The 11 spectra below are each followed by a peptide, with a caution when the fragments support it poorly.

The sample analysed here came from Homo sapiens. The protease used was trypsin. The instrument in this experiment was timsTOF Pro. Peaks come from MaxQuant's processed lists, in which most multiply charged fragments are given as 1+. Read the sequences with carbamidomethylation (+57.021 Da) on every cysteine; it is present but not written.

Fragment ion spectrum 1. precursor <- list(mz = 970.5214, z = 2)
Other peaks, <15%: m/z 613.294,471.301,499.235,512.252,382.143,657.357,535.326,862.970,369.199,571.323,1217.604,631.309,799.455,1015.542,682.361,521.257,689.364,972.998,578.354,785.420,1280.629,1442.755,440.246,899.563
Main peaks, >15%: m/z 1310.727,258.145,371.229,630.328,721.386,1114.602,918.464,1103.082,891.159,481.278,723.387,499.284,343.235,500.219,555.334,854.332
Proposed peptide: SLGLQMPVVVQSMYIFK
P(correct): 90%
Formula: C90H146N20O23S2
Intensity explained: 51%
Bonds covered: 6 of 16
Assignments:
  1015.542 y8+
  1114.602 y9+
  1310.727 y11+
  721.386 y12++
  785.420 y13++
  258.145 b3+
  371.229 b4+
  499.284 b5+
  630.328 b6+
  481.278 b5-H2O+
  613.294 b6-NH3+
  343.235 a4+
  382.143 int SMY

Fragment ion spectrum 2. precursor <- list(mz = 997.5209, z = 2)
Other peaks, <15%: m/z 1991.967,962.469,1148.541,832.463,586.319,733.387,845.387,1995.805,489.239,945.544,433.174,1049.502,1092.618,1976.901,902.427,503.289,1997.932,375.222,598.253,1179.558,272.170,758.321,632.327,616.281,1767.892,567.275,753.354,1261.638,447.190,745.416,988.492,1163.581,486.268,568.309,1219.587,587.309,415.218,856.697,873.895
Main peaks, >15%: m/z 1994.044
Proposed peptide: KVEGTAFVIFGIQDGEQR
P(correct): 90%
Formula: C89H140N24O28
Intensity explained: 65%
Bonds covered: 6 of 17
Assignments:
  489.239 y4+
  902.427 y8+
  1049.502 y9+
  1261.638 y11+
  586.319 b6+
  733.387 b7+
  832.463 b8+
  945.544 b9+
  1092.618 b10+
  568.309 b6-H2O+
  1994.044 precursor+

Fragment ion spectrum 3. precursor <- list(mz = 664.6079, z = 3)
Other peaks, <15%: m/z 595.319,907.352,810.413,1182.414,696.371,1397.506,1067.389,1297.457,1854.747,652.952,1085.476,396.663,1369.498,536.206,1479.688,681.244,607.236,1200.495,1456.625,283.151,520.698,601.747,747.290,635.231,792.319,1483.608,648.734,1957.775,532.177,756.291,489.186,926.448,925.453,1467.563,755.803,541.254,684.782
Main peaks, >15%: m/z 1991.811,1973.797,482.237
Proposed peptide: HTCHAGQDCDNTIGSYR
P(correct): 99%
Formula: C78H118N28O30S2
Intensity explained: 75%
Bonds covered: 10 of 16
Assignments:
  482.237 y4+
  595.319 y5+
  696.371 y6+
  810.413 y7+
  925.453 y8+
  1085.476 y9+
  1200.495 y10+
  1456.625 y13+
  1854.747 y16+
  536.206 b4+
  607.236 b5+
  792.319 b7+
  396.663 b7++
  907.352 b8+
  1067.389 b9+
  1182.414 b10+
  648.734 b11++
  1397.506 b12+
  755.803 b13++
  684.782 y12-NH3++
  747.290 b13-NH3++
  1991.811 precursor+

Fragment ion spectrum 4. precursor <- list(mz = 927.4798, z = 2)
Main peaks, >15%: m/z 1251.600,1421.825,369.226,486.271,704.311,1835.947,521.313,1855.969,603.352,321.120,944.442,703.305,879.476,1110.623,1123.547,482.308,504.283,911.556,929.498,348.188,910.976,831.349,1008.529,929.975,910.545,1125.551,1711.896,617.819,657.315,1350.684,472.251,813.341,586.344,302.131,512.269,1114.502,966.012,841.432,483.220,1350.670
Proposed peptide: AALTFVQDENMINFIK
P(correct): 90%
Formula: C84H132N20O25S
Intensity explained: 31%
Bonds covered: 7 of 15
Assignments:
  521.313 y4+
  879.476 y7+
  1008.529 y8+
  1123.547 y9+
  1251.600 y10+
  1350.670 y11+
  1711.896 y14+
  504.283 b5+
  603.352 b6+
  486.271 b5-H2O+

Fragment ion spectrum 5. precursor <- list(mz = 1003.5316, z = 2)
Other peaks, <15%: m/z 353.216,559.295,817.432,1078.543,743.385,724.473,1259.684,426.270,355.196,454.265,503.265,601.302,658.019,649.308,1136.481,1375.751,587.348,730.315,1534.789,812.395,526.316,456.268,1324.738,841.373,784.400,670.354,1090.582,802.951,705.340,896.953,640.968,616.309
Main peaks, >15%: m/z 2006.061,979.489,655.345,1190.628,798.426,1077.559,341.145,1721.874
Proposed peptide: TLASVCALLVWHPAGPGEK
P(correct): 90%
Formula: C91H144N24O25S
Intensity explained: 45%
Bonds covered: 5 of 18
Assignments:
  655.345 y7+
  1077.559 y10+
  1190.628 y11+
  1534.789 y14+
  817.432 y15++
  355.196 b4-H2O+
  454.265 b5-H2O+
  798.426 b8-H2O+
  2006.061 precursor+
  341.145 int GPGE

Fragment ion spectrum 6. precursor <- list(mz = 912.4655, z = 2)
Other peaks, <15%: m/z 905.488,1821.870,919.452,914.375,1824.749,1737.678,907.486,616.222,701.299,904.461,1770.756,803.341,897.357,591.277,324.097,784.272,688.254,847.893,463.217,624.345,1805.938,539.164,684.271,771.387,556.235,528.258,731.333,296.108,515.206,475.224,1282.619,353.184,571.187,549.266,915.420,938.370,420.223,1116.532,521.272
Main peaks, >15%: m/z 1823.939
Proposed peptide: KYQEQELPPSPPSAPR
P(correct): 90%
Formula: C81H126N22O26
Intensity explained: 14%
Bonds covered: 4 of 15
Assignments:
  624.345 y6+
  905.488 y9+
  420.223 b3+
  549.266 b4+
  919.452 b7+
  521.272 a4+

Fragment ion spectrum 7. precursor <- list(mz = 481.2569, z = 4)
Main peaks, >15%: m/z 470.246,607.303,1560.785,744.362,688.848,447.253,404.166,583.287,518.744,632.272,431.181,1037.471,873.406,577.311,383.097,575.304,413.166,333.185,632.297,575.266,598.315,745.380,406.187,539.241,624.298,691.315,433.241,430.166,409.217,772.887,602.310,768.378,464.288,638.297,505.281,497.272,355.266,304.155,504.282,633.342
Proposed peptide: TFLALINQVFPAEEDSK
P(correct): 55%
Alternative assignments: LSGSRQDLIPSYSLGSNK (10%); other (35%)
Assignments for the leading candidate:
  575.266 y10++
  632.297 y11++
  688.848 y12++
  745.380 y13++
  1560.785 y14+
  433.241 b4+

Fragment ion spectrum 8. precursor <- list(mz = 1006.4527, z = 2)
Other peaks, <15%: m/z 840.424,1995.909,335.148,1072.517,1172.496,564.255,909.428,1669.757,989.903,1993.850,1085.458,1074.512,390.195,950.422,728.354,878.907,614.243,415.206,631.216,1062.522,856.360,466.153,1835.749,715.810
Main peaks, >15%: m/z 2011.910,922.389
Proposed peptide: LPVQECLSYPTCTQCR
P(correct): 90%
Formula: C83H134N24O28S3
Intensity explained: 84%
Bonds covered: 5 of 15
Assignments:
  335.148 y2+
  564.255 y4+
  922.389 y7+
  1085.458 y8+
  1172.496 y9+
  840.424 b7+
  1072.517 b9-H2O+
  2011.910 precursor+

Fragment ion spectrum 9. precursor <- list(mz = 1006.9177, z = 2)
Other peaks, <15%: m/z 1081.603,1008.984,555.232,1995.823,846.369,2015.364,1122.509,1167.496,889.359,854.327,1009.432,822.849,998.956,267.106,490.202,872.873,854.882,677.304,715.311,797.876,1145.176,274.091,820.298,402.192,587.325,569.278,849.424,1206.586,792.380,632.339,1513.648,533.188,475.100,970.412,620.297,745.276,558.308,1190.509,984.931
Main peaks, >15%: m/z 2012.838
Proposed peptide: HEFSVDMTCGGCAEAVSR
P(correct): 90%
Formula: C80H125N25O30S3
Intensity explained: 59%
Bonds covered: 5 of 17
Assignments:
  632.339 y6+
  792.380 y7+
  1167.496 y11+
  267.106 b2+
  715.311 b6+
  2012.838 precursor+

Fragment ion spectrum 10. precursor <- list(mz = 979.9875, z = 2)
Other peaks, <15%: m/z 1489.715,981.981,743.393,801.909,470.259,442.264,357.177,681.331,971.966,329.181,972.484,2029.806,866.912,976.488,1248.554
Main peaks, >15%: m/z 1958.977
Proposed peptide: GEGILPDGGEYKPPSDSLK
P(correct): 60%
Alternative assignments: other (40%)
Assignments:
  743.393 y7+
  1489.715 y14+
  801.909 y15++
  357.177 b4+
  470.259 b5+
  329.181 a4+
  442.264 a5+
  1958.977 precursor+

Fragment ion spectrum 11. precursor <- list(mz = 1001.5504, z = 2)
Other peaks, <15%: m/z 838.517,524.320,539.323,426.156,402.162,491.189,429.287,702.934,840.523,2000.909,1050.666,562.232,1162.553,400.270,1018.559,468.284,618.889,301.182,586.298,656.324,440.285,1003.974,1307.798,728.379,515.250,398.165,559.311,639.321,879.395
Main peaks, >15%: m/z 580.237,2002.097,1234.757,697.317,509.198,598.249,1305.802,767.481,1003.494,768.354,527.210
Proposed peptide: [Gln->pyro-Glu]-QGQETAVAPSLVAPALNKPK
P(correct): 90%
Formula: C89H148N24O28
Intensity explained: 76%
Bonds covered: 7 of 19
Assignments:
  767.481 y7+
  838.517 y8+
  1050.666 y10+
  1234.757 y12+
  1305.802 y13+
  702.934 y14++
  527.210 b5+
  598.249 b6+
  697.317 b7+
  768.354 b8+
  509.198 b5-H2O+
  580.237 b6-H2O+
  2002.097 precursor+
  468.284 int PSLVA
  524.320 int PALNK